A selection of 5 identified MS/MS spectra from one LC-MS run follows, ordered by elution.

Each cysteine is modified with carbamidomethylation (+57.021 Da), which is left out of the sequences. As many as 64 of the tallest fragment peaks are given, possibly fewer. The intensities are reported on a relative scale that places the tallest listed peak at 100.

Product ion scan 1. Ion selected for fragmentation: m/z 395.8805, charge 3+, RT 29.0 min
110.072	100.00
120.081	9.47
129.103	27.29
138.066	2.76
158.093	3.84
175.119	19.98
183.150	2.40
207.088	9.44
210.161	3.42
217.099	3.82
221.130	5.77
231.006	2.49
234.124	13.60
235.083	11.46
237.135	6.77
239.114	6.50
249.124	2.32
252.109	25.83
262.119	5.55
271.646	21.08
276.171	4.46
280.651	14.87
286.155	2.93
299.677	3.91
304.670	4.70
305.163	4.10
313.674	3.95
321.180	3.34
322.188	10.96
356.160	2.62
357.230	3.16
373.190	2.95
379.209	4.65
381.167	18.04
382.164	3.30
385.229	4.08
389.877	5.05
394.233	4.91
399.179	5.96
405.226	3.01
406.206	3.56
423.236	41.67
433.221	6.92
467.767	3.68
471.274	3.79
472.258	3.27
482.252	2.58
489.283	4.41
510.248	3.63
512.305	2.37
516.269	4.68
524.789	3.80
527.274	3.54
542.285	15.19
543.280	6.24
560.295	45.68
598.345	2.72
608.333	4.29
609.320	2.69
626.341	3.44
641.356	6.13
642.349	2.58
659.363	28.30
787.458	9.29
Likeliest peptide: HNFKVHTFR
Confidence in the match: firm, 99%
Monoisotopic mass: 1184.6203 Da
Ions assigned: y1 at 175.119; y2 at 322.188; y3 at 423.236; y4 at 560.295; y4(2+) at 280.651; y5 at 659.363; y6 at 787.458; y6(2+) at 394.233; y7(2+) at 467.767; y8(2+) at 524.789; b2 at 252.109; b3 at 399.179; b4 at 527.274; b5 at 626.341; b5(2+) at 313.674; y1-NH3 at 158.093; y2-NH3 at 305.163; y3-H2O at 405.226; y3-NH3 at 406.206; y4-H2O at 542.285; y4-H2O(2+) at 271.646; y5-H2O at 641.356; y5-H2O(2+) at 321.180; y6-H2O(2+) at 385.229; b2-NH3 at 235.083; b3-H2O at 381.167; b4-NH3 at 510.248; b5-H2O at 608.333; b5-NH3 at 609.320; b5-H2O(2+) at 304.670; a5 at 598.345; parent-H2O(3+) at 389.877; internal TF-CO at 221.130; internal NF-CO at 234.124; internal VH at 237.135; internal HT at 239.114; internal TF at 249.124; internal NF at 262.119; internal FK at 276.171; internal NFKV at 489.283; immonium H at 110.072; immonium F at 120.081

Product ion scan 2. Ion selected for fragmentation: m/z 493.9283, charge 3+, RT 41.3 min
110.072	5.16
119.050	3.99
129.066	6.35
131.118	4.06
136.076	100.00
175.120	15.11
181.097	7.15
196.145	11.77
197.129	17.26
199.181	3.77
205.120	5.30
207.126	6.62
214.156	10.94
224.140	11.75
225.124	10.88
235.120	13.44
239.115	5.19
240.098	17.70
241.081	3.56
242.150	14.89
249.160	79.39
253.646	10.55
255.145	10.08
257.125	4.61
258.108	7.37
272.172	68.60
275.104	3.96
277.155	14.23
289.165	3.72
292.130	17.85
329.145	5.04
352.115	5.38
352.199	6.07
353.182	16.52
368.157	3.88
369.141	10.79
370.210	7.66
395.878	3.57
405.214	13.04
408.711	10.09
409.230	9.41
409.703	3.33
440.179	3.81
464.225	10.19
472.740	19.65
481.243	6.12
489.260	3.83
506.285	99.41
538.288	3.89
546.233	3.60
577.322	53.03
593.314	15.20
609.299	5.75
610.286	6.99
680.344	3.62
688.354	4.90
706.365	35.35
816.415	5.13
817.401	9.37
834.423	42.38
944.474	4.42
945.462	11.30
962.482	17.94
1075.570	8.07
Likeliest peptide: LYQLQQEAPHPR
Confidence in the match: firm, 99%
Monoisotopic mass: 1478.7630 Da
Ions assigned: y1 at 175.120; y2 at 272.172; y3 at 409.230; y3(2+) at 205.120; y4 at 506.285; y4(2+) at 253.646; y5 at 577.322; y5(2+) at 289.165; y6 at 706.365; y7 at 834.423; y8 at 962.482; y9 at 1075.570; y9(2+) at 538.288; b2 at 277.155; b3 at 405.214; y2-NH3 at 255.145; y4-NH3 at 489.260; y6-H2O at 688.354; y7-H2O at 816.415; y7-NH3 at 817.401; y7-H2O(2+) at 408.711; y8-H2O at 944.474; y8-NH3 at 945.462; y8-H2O(2+) at 472.740; y10-H2O(2+) at 593.314; a2 at 249.160; internal PH-CO at 207.126; internal QL-CO at 214.156; internal PH at 235.120; internal QE-H2O at 240.098; internal QL at 242.150; internal QQ at 257.125; internal QE at 258.108; internal YQ at 292.130; internal QEA at 329.145; internal QLQ at 370.210; immonium H at 110.072; immonium Y at 136.076

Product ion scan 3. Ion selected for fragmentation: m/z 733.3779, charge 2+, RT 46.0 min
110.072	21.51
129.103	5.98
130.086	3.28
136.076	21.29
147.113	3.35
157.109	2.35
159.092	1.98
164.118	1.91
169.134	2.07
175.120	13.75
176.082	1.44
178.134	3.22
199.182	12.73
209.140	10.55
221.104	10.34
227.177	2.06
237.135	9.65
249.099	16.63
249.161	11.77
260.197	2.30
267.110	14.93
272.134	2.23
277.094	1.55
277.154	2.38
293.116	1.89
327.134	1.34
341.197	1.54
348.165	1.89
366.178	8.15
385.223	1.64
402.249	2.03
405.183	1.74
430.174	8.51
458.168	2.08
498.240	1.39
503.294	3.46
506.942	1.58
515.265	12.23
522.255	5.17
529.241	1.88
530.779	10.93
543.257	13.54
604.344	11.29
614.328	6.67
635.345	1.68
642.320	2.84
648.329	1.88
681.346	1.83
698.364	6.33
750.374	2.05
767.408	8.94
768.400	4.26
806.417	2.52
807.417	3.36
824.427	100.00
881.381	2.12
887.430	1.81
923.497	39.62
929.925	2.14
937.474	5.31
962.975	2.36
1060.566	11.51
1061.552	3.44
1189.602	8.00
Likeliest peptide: IYEHVGYTTLNR
Confidence in the match: firm, 99%
Monoisotopic mass: 1464.7361 Da
Ions assigned: y1 at 175.120; y3 at 402.249; y4 at 503.294; y5 at 604.344; y6 at 767.408; y7 at 824.427; y8 at 923.497; y9 at 1060.566; y9(2+) at 530.779; y10 at 1189.602; b2 at 277.154; b4 at 543.257; b5 at 642.320; y1-H2O at 157.109; y2-NH3 at 272.134; y3-NH3 at 385.223; y6-NH3 at 750.374; y7-H2O at 806.417; b6-H2O at 681.346; a2 at 249.161; a4 at 515.265; a5 at 614.328; internal HV-CO at 209.140; internal HV at 237.135; internal EH-H2O at 249.099; internal EH at 267.110; internal YE at 293.116; internal EHV-H2O at 348.165; internal EHV at 366.178; internal YEH at 430.174; internal YEHV at 529.241; immonium H at 110.072; immonium Y at 136.076

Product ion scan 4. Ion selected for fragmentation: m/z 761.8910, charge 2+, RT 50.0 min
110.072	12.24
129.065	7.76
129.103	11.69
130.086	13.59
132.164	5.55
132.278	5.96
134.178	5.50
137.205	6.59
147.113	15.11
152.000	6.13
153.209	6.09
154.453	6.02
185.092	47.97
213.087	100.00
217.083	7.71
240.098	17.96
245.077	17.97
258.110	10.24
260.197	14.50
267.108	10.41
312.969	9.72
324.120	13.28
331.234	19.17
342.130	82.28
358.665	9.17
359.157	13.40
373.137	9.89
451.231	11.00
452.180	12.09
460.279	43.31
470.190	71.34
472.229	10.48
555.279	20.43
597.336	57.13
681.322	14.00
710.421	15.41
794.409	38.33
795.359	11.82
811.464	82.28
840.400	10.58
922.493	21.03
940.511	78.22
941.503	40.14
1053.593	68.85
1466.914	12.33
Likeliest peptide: PDEQLETLHEALK
Confidence in the match: firm, 98%
Monoisotopic mass: 1521.7675 Da
Ions assigned: y1 at 147.113; y2 at 260.197; y3 at 331.234; y4 at 460.279; y5 at 597.336; y6 at 710.421; y7 at 811.464; y8 at 940.511; y9 at 1053.593; b2 at 213.087; b3 at 342.130; b4 at 470.190; y1-H2O at 129.103; y1-NH3 at 130.086; y8-H2O at 922.493; b3-H2O at 324.120; b4-H2O at 452.180; b7-H2O at 795.359; a2 at 185.092; internal DE-CO at 217.083; internal EQ-H2O at 240.098; internal DE at 245.077; internal EQ at 258.110; internal HE at 267.108; internal DEQ at 373.137; internal LHEA at 451.231; immonium H at 110.072

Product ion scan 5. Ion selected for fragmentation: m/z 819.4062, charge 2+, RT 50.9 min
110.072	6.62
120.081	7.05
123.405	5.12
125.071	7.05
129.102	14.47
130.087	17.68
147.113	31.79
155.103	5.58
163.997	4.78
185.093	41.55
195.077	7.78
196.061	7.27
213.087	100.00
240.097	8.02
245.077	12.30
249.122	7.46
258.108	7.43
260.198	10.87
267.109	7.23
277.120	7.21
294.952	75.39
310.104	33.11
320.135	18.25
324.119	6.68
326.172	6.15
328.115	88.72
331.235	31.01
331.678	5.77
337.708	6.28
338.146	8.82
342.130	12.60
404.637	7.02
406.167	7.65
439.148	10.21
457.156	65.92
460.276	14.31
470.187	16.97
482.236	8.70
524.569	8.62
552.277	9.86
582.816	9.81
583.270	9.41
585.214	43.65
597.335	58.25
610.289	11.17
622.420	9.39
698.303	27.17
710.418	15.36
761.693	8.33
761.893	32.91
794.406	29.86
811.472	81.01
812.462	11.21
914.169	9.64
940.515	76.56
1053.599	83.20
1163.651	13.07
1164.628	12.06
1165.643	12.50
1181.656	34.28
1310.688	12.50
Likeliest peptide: DPDEQLETLHEALK
Confidence in the match: firm, 99%
Monoisotopic mass: 1636.7944 Da
Ions assigned: y1 at 147.113; y2 at 260.198; y3 at 331.235; y4 at 460.276; y5 at 597.335; y6 at 710.418; y7 at 811.472; y8 at 940.515; y9 at 1053.599; y10 at 1181.656; y11 at 1310.688; y13(2+) at 761.893; b2 at 213.087; b3 at 328.115; b4 at 457.156; b5 at 585.214; b6 at 698.303; y1-H2O at 129.102; y1-NH3 at 130.087; y10-H2O at 1163.651; y10-NH3 at 1164.628; y10-NH3(2+) at 582.816; b2-H2O at 195.077; b3-H2O at 310.104; b4-H2O at 439.148; a2 at 185.093; internal EQ-H2O at 240.097; internal DE at 245.077; internal EQ at 258.108; internal HE at 267.109; internal HEA-H2O at 320.135; internal PDE-H2O at 324.119; internal HEA at 338.146; internal PDE at 342.130; internal PDEQ at 470.187; internal PDEQL at 583.270; immonium H at 110.072

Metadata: Origin (species): Homo sapiens. Fragmented using HCD.